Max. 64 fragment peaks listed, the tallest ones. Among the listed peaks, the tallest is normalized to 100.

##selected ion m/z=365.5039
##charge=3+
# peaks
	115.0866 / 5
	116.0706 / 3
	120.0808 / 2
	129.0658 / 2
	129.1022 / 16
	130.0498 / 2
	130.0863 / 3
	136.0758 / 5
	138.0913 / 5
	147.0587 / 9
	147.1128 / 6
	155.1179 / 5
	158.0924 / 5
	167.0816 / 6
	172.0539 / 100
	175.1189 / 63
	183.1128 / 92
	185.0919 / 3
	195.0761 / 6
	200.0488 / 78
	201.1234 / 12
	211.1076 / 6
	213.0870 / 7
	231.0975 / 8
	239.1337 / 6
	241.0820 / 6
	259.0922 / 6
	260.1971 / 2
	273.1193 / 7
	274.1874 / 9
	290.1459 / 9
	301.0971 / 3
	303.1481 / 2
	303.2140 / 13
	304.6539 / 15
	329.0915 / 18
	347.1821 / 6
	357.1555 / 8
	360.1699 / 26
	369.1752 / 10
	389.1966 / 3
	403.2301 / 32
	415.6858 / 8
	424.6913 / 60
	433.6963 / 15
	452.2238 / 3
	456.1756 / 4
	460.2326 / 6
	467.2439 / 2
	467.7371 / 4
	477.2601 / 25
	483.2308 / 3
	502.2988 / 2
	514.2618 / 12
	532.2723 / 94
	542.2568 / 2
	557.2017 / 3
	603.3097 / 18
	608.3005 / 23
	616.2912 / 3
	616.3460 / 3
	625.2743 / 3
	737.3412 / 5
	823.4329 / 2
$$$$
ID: EVEEMC[+71.0371]KR [0.90]
Molecular formula: C43H75N13O16S2
Theoretical neutral mass: 1093.4896 Da
Intensity explained: 31%
Cleavages seen: 7 of 7
Neutral mass: 1093.490 Da
Order taken from the database: none
Annotated peaks:
158.0924	y1-NH3
175.1189	y1
201.1234	a2
211.1076	b2-H2O
239.1337	y3 2+
303.2140	y2
304.6539	y4 2+
360.1699	y5-H2O 2+
369.1752	y5 2+
424.6913	y6-H2O 2+
433.6963	y6 2+
460.2326	y3-NH3
477.2601	y3
483.2308	y7 2+
608.3005	y4
737.3412	y5

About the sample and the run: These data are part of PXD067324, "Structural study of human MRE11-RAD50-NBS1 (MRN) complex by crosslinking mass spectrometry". The sample derives from Homo sapiens. The sample: material: purified recombinant MRN complex with ATM and DNA; strain: Expi293F (expression host); treatment: BS3 crosslinking with 80 bp dsDNA, ATP and ATM; extract: in-gel trypsin digest. Digestion: trypsin. The measurements were made on Orbitrap Exploris 480. Fragments with a clear isotope pattern were recalculated as singly charged ions.